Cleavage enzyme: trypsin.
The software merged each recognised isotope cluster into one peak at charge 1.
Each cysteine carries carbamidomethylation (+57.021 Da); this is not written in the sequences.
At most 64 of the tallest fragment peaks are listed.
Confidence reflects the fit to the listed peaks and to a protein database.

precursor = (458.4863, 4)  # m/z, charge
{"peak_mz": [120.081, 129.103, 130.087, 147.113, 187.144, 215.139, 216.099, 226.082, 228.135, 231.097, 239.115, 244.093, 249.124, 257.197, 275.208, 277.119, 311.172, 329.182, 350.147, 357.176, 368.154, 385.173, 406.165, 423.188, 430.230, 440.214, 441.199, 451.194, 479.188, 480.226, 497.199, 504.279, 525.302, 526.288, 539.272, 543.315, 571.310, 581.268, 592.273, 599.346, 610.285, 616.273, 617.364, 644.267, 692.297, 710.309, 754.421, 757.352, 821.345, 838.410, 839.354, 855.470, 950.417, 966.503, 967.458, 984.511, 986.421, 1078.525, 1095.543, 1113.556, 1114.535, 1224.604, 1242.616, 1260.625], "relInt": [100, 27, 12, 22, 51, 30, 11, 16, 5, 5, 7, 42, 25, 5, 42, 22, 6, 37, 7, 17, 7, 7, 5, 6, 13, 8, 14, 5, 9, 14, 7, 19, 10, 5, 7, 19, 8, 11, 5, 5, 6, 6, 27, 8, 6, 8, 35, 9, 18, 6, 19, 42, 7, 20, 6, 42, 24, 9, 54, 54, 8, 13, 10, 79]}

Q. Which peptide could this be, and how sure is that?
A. TLNEIFEETHLNDKK (confidence 0.99)

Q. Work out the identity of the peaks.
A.
ion	m/z
y1	147.113
y2	275.208
y4	504.279
y5	617.364
y6	754.421
y7	855.470
y8	984.511
y9	1113.556
y10	1260.625
b2	215.139
b3	329.182
b5	571.310
y1-H2O	129.103
y1-NH3	130.087
y2-H2O	257.197
y5-H2O	599.346
y8-H2O	966.503
y9-H2O	1095.543
y10-H2O	1242.616
b3-H2O	311.172
b4-H2O	440.214
b4-NH3	441.199
a2	187.144
a5	543.315
NE-CO internal	216.099
NE-H2O internal	226.082
LN internal	228.135
ET internal	231.097
TH internal	239.115
NE internal	244.093
FE-CO internal	249.124
FE internal	277.119
LNE internal	357.176
EETH internal	497.199
imm. F	120.081

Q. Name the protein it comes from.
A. Glutathione synthetase (LOC113494305, A0A7E5VJC9, Trichoplusia ni), residues 253 to 267.

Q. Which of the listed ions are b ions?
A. b2, b3 and b5.

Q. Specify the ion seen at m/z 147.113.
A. The ion y1 gives the peak at m/z 147.113; it corresponds to the last residue (K), charge 1+.